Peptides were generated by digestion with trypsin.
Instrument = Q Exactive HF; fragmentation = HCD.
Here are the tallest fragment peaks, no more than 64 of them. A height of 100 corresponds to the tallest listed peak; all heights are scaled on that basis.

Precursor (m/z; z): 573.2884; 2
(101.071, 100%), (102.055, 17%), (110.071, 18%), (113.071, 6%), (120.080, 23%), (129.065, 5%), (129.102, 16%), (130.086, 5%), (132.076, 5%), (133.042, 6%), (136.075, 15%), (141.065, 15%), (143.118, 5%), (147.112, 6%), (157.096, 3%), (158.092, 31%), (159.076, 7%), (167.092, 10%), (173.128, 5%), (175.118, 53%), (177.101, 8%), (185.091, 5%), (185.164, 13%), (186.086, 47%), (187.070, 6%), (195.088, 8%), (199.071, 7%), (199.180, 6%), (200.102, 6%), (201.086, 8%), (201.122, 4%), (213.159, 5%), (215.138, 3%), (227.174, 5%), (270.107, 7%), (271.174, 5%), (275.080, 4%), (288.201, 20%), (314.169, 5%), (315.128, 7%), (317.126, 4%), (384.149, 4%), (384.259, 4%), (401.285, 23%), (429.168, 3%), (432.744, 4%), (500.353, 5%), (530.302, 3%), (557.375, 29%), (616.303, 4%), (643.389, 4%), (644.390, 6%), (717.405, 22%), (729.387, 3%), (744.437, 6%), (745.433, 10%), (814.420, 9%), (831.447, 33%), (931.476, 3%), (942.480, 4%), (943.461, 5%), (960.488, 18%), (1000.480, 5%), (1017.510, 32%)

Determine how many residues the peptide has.
10 amino acid residues.

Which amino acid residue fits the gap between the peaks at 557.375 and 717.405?
Spacing 160.030 -> cysteine (C) with carbamidomethylation, residue mass 160.031.

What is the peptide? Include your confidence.
#1 [Carbamidomethyl]-AGENC[Carbamidomethyl]GVLLR | 0.85
#2 another sequence or form | 0.15

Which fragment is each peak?
101.07 → a1
102.06 → imm. E
129.07 → b1
129.10 → int(GV-CO)
133.04 → imm. C(cam)
157.10 → int(GV)
158.09 → a2
159.08 → int(GE-CO)
175.12 → y1
185.16 → int(VL-CO)
186.09 → b2
187.07 → int(GE)
199.18 → int(LL-CO)
213.16 → int(VL)
227.17 → int(LL)
271.17 → y2-NH3
275.08 → int(NC[Carbamidomethyl])
288.20 → y2
315.13 → b3
317.13 → int(C[Carbamidomethyl]GV)
384.26 → y3-NH3
401.29 → y3
429.17 → b4
500.35 → y4
557.38 → y5
717.41 → y6
814.42 → y7-NH3
831.45 → y7
942.48 → y8-H2O
943.46 → y8-NH3
960.49 → y8
1000.48 → y9-NH3
1017.51 → y9

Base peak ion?
The signal at m/z 101.071 corresponds to a1, namely the first residue (A), charge 1+, minus CO.